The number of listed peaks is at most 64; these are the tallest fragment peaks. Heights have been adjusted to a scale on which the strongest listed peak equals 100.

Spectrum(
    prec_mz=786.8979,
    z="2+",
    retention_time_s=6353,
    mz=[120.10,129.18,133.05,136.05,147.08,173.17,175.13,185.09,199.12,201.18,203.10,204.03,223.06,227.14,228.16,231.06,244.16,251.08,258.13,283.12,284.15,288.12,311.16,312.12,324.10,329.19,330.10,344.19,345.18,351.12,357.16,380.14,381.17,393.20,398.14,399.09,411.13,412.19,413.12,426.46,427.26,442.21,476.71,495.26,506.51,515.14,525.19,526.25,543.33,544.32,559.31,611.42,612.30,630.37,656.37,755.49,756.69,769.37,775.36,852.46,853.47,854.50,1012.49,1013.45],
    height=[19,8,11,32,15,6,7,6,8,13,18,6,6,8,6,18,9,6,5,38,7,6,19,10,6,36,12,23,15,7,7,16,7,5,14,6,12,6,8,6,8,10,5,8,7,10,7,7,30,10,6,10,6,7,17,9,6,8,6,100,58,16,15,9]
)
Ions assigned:
mz,ion
175.13,y1 +R
329.19,y3 +PG
442.21,y4 +I
543.33,y5 +T
656.37,y6 +I
755.49,y7 +V
852.46,y8 +P
1012.49,y9 +C(+57.02)
311.16,b2 +YF
398.14,b3 +S
525.19,y5-H2O
526.25,y5-NH3
380.14,b3-H2O
283.12,a2
120.10,imm. F
544.32,y5 isotope
853.47,y8 isotope
1013.45,y9 isotope
Top candidate: YFSYC(+57.02)PVITIPGR 0.99
Modifications: carbamidomethylation on C5
Intensity explained: 50%
Cleavages seen: 10 of 12
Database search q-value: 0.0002

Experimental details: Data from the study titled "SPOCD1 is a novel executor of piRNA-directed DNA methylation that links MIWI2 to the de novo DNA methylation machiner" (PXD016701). Organism: Mus musculus. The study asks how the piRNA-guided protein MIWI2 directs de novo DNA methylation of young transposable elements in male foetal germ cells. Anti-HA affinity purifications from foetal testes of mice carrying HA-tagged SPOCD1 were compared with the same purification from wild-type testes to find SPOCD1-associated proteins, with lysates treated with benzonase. Recorded for this sample: material: foetal testis; time: embryonic day 16.5; genotype: Spocd1 HA-tagged (Spocd1HA/+); treatment: benzonase; extract: anti-HA immunoprecipitation. Cleaved with trypsin. Spectra from Orbitrap Fusion Lumos, fragmentation method HCD. Fragments were measured at unit resolution, so match them within 0.5 m/z.